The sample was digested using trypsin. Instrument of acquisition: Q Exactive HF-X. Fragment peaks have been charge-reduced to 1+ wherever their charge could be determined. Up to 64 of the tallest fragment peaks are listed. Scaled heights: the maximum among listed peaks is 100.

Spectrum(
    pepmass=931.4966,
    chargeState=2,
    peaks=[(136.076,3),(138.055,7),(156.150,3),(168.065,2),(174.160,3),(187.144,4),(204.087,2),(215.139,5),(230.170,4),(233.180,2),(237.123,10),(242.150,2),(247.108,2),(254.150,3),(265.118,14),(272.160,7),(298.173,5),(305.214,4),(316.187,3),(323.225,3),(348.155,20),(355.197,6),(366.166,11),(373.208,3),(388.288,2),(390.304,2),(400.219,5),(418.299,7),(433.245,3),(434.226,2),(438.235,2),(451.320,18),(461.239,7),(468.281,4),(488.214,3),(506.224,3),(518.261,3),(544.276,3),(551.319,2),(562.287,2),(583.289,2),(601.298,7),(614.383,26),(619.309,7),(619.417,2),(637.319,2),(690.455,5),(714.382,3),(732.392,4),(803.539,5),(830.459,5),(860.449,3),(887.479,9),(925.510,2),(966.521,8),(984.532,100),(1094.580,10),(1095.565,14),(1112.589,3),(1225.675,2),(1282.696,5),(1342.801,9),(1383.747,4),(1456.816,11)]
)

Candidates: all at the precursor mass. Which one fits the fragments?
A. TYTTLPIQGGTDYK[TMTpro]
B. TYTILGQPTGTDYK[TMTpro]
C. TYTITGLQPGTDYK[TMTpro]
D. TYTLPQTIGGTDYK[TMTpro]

Choose C, TYTITGLQPGTDYK[TMTpro]. Per candidate, the matched b and y ions number 7 for A, 7 for B, 12 for C and 7 for D.

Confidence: 0.99
Interpreted peaks: y1 (451.320), y2 (614.383), y4 (830.459), y5 (887.479), y6 (984.532), y7 (1112.589), y8 (1225.675), y9 (1282.696), y10 (1383.747), b2 (265.118), b3 (366.166), b6 (637.319), y6-H2O (966.521), y7-H2O (1094.580), y7-NH3 (1095.565), b2-H2O (247.108), b3-H2O (348.155), b4-H2O (461.239), b5-H2O (562.287), b6-H2O (619.309), b7-H2O (732.392), b8-H2O (860.449), a2 (237.123), int. TI-CO (187.144), int. TI (215.139), int. LQ (242.150), int. ITG-H2O (254.150), int. ITG (272.160), int. TIT-H2O (298.173), int. TIT (316.187), int. TITG (373.208), int. TGLQ (400.219), imm Y (136.076), cleaved tag (305.214)